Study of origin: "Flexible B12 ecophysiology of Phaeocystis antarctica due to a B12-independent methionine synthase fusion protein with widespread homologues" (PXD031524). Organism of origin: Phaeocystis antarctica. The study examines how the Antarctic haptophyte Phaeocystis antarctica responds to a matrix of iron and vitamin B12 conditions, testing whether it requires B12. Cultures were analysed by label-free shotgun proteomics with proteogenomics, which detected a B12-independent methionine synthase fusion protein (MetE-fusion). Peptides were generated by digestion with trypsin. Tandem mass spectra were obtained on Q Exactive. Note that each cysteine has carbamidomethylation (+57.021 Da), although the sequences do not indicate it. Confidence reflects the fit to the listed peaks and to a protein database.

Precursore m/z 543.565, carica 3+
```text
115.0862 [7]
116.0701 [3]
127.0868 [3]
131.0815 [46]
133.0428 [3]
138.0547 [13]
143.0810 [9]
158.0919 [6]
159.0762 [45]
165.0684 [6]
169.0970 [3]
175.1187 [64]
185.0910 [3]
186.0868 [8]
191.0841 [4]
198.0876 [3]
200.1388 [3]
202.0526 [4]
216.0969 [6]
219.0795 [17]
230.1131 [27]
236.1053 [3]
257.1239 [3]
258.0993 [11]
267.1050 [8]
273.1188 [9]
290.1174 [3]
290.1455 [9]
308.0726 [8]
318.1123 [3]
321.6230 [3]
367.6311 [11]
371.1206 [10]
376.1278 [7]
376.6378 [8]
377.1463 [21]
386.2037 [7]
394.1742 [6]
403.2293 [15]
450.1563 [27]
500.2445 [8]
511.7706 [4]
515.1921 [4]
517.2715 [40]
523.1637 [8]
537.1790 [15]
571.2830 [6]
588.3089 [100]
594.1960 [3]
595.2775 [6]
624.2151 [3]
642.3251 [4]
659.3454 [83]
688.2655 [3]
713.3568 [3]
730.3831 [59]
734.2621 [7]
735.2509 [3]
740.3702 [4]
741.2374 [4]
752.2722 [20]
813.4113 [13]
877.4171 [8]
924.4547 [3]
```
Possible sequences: {"SAAM[+15.9949]CSQM[+15.9949]AAANLDR": "99%"}
Bonds covered: 13 of 14 | Taxon: Phaeocystis antarctica | Order taken from the database: S1-A2
Matched peaks: y_1 = 175.1187; y_2 = 290.1455; y_3 = 403.2293; y_4 = 517.2715; y_5 = 588.3089; y_6 = 659.3454; y_7 = 730.3831; y_8 = 877.4171; b_2 = 159.0762; b_3 = 230.1131; b_4 = 377.1463; b_5 = 537.1790; b_6 = 624.2151; b_7 = 752.2722; y_1-NH3 = 158.0919; y_2-NH3 = 273.1188; y_3-NH3 = 386.2037; y_4-NH3 = 500.2445; y_5-NH3 = 571.2830; y_6-NH3 = 642.3251; y_7-NH3 = 713.3568; b_7-H2O = 734.2621; a_2 = 131.0815; int AA-CO = 115.0862; int AA = 143.0810; int AN = 186.0868; int AM[+15.9949]-CO = 191.0841; int SQ-H2O = 198.0876; int SQ = 216.0969; int AM[+15.9949] = 219.0795; int AAN = 257.1239; int AAM[+15.9949] = 290.1174; int M[+15.9949]C = 308.0726; int CSQ = 376.1278; int M[+15.9949]CSQ = 523.1637; imm(C(cam)) = 133.0428